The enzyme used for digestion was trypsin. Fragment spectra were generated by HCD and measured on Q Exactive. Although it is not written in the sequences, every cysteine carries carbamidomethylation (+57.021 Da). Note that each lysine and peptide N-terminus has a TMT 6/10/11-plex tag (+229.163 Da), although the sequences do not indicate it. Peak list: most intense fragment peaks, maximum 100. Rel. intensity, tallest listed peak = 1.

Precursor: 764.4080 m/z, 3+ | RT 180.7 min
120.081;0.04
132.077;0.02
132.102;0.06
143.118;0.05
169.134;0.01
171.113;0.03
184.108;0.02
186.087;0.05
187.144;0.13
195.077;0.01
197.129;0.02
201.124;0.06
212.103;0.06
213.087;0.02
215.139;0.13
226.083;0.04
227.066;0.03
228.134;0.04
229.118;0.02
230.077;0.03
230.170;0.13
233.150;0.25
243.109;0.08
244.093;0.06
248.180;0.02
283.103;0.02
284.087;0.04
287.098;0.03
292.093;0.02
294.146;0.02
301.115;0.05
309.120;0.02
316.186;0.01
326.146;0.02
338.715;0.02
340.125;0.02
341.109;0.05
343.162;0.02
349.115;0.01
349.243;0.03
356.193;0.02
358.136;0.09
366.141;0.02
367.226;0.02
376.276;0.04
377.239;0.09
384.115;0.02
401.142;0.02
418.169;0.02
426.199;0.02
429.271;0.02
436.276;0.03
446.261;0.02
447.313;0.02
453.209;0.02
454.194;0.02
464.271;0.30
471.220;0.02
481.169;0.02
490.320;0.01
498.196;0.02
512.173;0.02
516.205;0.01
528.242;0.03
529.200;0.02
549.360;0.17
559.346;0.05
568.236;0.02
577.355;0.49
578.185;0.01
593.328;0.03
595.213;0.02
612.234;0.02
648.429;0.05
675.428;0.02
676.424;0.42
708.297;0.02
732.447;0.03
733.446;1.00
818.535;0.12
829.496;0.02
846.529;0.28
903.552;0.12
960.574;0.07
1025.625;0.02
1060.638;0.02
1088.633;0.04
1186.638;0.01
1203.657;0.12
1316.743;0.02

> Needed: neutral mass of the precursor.
2290.202 Da, which is the difference m/z − 1.00728 multiplied by 3.

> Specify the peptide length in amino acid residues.
The peptide has 20 residues.

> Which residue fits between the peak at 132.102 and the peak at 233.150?
Delta = 101.048; match: threonine (T) (residue mass 101.048).

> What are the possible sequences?
FSLVGIGGQDLNDGNQTLTL
Match probability: 99%

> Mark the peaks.
* 132.10 = y1+
* 233.15 = y2+
* 377.24 = b1+
* 464.27 = b2+
* 577.36 = b3+
* 676.42 = b4+
* 733.45 = b5+
* 846.53 = b6+
* 903.55 = b7+
* 960.57 = b8+
* 1088.63 = b9+
* 1203.66 = b10+
* 1316.74 = b11+
* 215.14 = y2-H2O+
* 429.27 = y4-H2O+
* 446.26 = b2-H2O+
* 559.35 = b3-H2O+
* 1186.64 = b10-NH3+
* 349.24 = a1+
* 436.28 = a2+
* 549.36 = a3+
* 648.43 = a4+
* 818.54 = a6+
* 1060.64 = a9+
* 143.12 = internal GI-CO
* 171.11 = internal GI
* 186.09 = internal GQ
* 201.12 = internal SL
* 228.13 = internal LN
* 229.12 = internal DL
* 230.08 = internal ND
* 243.11 = internal NQ
* 244.09 = internal QD
* 287.10 = internal NDG
* 301.12 = internal GQD
* 316.19 = internal TLT
* 343.16 = internal DLN
* 356.19 = internal IGGQ
* 358.14 = internal GGQD
* 401.14 = internal NDGN
* 471.22 = internal QDLN
* 120.08 = imm. F
* 230.17 = cleaved tag